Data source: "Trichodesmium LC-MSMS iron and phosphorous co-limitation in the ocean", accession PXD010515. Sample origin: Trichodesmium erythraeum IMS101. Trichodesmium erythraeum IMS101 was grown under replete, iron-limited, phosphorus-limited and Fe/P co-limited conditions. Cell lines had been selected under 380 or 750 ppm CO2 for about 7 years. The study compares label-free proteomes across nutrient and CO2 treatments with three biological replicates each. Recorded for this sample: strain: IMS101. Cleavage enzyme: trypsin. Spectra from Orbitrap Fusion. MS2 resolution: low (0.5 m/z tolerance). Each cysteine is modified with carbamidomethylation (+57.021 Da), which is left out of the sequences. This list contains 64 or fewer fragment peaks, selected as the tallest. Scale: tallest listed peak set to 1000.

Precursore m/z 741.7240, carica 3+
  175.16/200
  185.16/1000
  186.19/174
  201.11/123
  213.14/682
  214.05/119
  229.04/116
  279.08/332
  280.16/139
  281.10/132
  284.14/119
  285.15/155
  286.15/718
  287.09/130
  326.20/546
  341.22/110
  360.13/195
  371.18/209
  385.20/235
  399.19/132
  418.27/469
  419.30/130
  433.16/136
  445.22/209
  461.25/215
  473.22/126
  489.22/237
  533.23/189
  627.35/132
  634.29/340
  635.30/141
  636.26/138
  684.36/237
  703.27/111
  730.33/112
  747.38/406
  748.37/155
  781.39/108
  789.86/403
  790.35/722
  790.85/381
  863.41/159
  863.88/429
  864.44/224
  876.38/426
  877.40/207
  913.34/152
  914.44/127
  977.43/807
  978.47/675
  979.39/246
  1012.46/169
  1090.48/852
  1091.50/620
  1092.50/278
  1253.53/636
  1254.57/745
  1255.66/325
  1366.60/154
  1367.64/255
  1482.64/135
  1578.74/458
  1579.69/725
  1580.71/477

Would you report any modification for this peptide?
No reportable modification.

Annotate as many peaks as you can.
175.16: y1 +R; 418.27: y3 +KD; 533.23: y4 +D; 634.29: y5 +T; 747.38: y6 +L; 876.38: y7 +E; 977.43: y8 +T; 1090.48: y9 +L; 1253.53: y10 +Y; 1366.60: y11 +L; 684.36: y11^2; 1578.74: y13 +PD; 790.35: y13^2; 863.88: y14^2 +F; 213.14: b2 +VL; 385.20: b4 +GD; 185.16: a2; 627.35: y10^2 or b6-H2O; 781.39: y13-NH3^2 or y13-H2O^2; 419.30: y3 iso1; 635.30: y5 iso1; 748.37: y6 iso1; 877.40: y7 iso1; 1091.50: y9 iso1

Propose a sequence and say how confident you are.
{"VLGDIFPDLYLTELTDKDR": 0.99}

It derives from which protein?
DUF1156 domain-containing protein (Tery_3117, Q10ZS4), residues 552 to 570; the same sequence is also encoded elsewhere (other genes: 1).

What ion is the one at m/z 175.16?
You are looking at y1 at m/z 175.16, which corresponds to the last residue (R), charge 1+.

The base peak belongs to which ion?
The annotation at m/z 185.16 is a2, which stands for the first 2 residues (VL), charge 1+, minus CO.